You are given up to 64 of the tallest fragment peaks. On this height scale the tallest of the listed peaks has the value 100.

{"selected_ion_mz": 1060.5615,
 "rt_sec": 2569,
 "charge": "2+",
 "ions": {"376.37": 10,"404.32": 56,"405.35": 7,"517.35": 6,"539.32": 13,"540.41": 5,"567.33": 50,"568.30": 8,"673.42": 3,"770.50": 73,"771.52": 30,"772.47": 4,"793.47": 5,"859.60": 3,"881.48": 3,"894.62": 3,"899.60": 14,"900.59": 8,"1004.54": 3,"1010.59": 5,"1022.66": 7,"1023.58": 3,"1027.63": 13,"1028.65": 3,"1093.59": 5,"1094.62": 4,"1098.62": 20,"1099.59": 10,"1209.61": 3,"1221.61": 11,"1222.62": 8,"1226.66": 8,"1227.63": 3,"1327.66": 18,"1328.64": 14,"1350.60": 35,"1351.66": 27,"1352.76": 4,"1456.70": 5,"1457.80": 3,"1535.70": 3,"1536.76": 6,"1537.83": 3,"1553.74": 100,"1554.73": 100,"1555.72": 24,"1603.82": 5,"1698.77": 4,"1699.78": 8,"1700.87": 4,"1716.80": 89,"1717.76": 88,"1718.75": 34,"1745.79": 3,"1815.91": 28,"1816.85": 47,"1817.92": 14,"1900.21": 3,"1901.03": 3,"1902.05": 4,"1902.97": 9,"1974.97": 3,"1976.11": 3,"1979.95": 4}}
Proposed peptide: (+304.21)-VYPETQAQEPGVAASLR (confidence 0.99)
Mods: an iTRAQ 8-plex tag on the N-terminus
Molecular formula: C86[13C]7H150N25[15N]O30
Monoisotopic mass: 2119.1216 Da
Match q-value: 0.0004
Observed mass: 2119.108 Da
Residues whose order the peaks leave open: G11-V12, S15-R17
Annotation: 376.37 a1 | 404.32 b1 | 405.35 b1 isotope | 517.35 y5 | 539.32 a2 | 567.33 b2 | 568.30 b2 isotope | 673.42 y7 | 770.50 y8 | 771.52 y8 isotope | 793.47 b4 | 881.48 y9-H2O | 894.62 b5 | 899.60 y9 | 900.59 y9 isotope | 1004.54 b6-H2O | 1010.59 y10-NH3 | 1022.66 b6 | 1023.58 b6 isotope | 1027.63 y10 | 1028.65 y10 isotope | 1093.59 b7 | 1094.62 b7 isotope | 1098.62 y11 | 1099.59 y11 isotope | 1209.61 y12-NH3 | 1221.61 b8 | 1222.62 b8 isotope | 1226.66 y12 | 1227.63 y12 isotope | 1327.66 y13 | 1328.64 y13 isotope | 1350.60 b9 | 1351.66 b9 isotope | 1456.70 y14 | 1457.80 y14 isotope | 1535.70 y15-H2O | 1536.76 y15-NH3 | 1537.83 y15-NH3 isotope | 1553.74 y15 | 1554.73 y15 isotope | 1603.82 b12 | 1698.77 y16-H2O | 1699.78 y16-NH3 | 1700.87 y16-NH3 isotope | 1716.80 y16 | 1717.76 y16 isotope | 1745.79 b14 | 1815.91 b15-NH3

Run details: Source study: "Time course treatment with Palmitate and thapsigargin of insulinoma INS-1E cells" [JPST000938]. Species: Rattus rattus. Sample details: material: INS-1E insulinoma cells; strain: INS-1E. For digestion, trypsin was used. Mass spectrometer: LTQ Orbitrap Velos. Fragmentation method: CID. Fragment m/z values are accurate only to about 0.5.